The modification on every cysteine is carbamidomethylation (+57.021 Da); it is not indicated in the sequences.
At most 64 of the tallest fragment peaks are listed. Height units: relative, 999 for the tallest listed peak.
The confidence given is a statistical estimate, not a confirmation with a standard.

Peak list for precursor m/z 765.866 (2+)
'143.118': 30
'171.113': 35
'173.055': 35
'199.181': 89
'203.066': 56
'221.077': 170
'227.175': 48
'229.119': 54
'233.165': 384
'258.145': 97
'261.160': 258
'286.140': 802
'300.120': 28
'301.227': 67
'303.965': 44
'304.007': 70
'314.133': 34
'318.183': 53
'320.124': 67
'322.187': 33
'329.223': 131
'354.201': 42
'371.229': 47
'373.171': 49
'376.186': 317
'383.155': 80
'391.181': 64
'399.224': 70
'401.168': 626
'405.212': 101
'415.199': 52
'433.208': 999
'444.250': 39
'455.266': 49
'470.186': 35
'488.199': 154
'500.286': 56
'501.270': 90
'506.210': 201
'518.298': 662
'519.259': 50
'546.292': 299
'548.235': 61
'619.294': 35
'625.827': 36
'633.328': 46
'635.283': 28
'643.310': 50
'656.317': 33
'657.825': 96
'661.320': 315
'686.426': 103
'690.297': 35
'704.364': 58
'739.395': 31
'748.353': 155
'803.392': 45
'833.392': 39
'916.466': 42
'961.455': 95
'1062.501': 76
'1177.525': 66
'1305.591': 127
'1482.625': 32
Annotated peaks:
y5+: 519.259
y6+: 656.317
y7+: 803.392
y8+: 916.466
y12++: 657.825
b3+: 314.133
b4+: 401.168
b12++: 619.294
y12-CH4SO++: 625.827
b4-H2O+: 383.155
a3+: 286.140
a4+: 373.171
internal PSD: 300.120
Ranked matches:
  ESPSDVLFHPAGM(+15.99)K	0.98
Modified residues: oxidation on M13
Theoretical neutral mass: 1529.7184 Da
Bond coverage: 8 of 13
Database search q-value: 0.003
Neutral mass: 1529.717 Da
Likely interfering peptide: ILGADTGAELEETGR [z=2] - b2+ 227.175, y9+ 961.455, y10+ 1062.501, y11+ 1177.525, y13+ 1305.591

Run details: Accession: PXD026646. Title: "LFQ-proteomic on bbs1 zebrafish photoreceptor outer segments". Material from Danio rerio was analysed. Recorded for this sample: material: photoreceptor outer segments (retina); genotype: bbs1 knockout; time: adult, 5 months; extract: sucrose gradient enriched outer segments. The digest was prepared with trypsin. MS/MS on Q Exactive HF, fragmentation by HCD.